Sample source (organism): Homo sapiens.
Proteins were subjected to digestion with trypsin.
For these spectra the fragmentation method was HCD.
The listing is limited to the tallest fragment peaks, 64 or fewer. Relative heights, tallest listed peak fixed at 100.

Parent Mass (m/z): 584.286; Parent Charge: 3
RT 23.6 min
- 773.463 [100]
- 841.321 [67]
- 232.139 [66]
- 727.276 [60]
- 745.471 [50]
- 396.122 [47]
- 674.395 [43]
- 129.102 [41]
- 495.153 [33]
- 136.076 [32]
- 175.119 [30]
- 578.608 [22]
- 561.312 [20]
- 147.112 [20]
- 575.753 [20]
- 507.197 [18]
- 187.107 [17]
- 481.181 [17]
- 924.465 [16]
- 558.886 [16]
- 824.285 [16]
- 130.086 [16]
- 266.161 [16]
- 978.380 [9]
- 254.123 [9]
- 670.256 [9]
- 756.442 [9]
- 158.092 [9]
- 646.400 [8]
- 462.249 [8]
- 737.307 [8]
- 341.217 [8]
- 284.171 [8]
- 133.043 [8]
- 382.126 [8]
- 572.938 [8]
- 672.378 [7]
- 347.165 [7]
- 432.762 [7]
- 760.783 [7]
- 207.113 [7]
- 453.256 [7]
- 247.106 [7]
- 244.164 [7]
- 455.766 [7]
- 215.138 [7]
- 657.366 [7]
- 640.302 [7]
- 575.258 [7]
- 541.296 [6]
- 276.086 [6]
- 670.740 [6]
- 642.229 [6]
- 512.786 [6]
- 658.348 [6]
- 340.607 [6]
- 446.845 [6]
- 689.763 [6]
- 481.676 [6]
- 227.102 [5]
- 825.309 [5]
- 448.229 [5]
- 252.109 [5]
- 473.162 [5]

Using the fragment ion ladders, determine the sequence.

The precursor is at m/z 584.286, its charge is 3+, and its neutral mass is 1749.836 Da.

y ions: C-terminus first, starting mass water plus a proton (19.018):
y1 175.119: +156.101 = R
y2 232.139: +57.020 = G
y3 347.165: +115.026 = D
y4 507.197: +160.032 = C(+57.02)
y5 670.256: +163.059 = Y
y6 727.276: +57.020 = G
y7 841.321: +114.045 = N
y8 978.380: +137.059 = H
Going from the last y ion to the whole peptide (MH+): 772.46 = a gap (residues unknown)

In the b series, reading runs from the N-terminus and begins at a proton (1.007):
b? 448.229: +447.222 = a gap (residues unknown)
b? 561.312: +113.083 = L/I
b? 674.395: +113.083 = L/I
b? 773.463: +99.068 = V

Partial sequence: [447.222 Da]LLVHNGYC(cam)DGR. L is written for L/I.

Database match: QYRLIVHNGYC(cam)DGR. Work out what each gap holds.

QYR accounts for the 447.222 gap (calc. 447.223).
Its calculated mass is 1749.837 Da, and the precursor gives 1749.836.

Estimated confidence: 99%
Identified fragments: 133.04 (Imm-C(cam)) | 136.08 (Imm-Y) | 158.09 (y1-NH3) | 175.12 (y1) | 232.14 (y2) | 252.11 (int. HN) | 347.17 (y3) | 448.23 (b3) | 455.77 (b7++) | 481.18 (y8-NH3++) | 507.20 (y4) | 512.79 (b8++) | 541.30 (b9++) | 561.31 (b4) | 578.61 (prec-NH3+++) | 646.40 (a5) | 657.37 (b5-NH3) | 670.26 (y5) | 674.40 (b5) | 727.28 (y6) | 745.47 (a6) | 756.44 (b6-NH3) | 773.46 (b6) | 841.32 (y7) | 978.38 (y8)